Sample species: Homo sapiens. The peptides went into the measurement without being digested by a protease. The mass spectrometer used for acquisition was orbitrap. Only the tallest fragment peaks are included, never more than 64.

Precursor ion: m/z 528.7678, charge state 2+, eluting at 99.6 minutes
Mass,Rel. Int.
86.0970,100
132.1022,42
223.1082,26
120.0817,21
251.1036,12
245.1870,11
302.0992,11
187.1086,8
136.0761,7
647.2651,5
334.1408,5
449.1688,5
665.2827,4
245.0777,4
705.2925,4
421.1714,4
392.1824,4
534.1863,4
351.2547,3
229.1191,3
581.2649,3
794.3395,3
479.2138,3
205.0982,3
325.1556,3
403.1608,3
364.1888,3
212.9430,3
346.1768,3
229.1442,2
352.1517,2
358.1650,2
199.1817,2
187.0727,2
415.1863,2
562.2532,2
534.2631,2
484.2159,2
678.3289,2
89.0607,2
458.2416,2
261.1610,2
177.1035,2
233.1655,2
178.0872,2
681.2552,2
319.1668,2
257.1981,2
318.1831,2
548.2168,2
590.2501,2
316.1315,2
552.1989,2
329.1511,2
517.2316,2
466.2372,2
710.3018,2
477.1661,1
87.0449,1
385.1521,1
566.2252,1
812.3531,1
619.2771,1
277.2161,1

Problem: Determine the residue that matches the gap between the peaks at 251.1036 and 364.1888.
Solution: A difference of 113.0852 is observed; it matches leucine or isoleucine (L/I), residue mass 113.0841.

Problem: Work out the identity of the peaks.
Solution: 132.10 is y1 | 245.19 is y2 | 251.10 is b2 | 364.19 is b3 | 479.21 is b4 | 665.28 is b6 | 812.35 is b7 | 346.18 is b3-18 | 590.25 is b5-18 | 647.27 is b6-18 | 794.34 is b7-18 | 223.11 is a2 | 177.10 is GF-28 internal | 187.07 is EG internal | 205.10 is GF internal | 229.12 is LD internal | 233.17 is FL-28 internal | 245.08 is DE internal | 261.16 is FL internal | 302.10 is DEG internal | 316.13 is EGF-18 internal | 318.18 is GFL internal | 334.14 is EGF internal | 358.17 is LDE internal | 392.18 is YLD internal | 415.19 is LDEG internal | 449.17 is DEGF internal | 86.10 is imm L/I | 120.08 is imm F | 136.08 is imm Y

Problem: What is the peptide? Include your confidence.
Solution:
  SYLDEGFLL, 0.99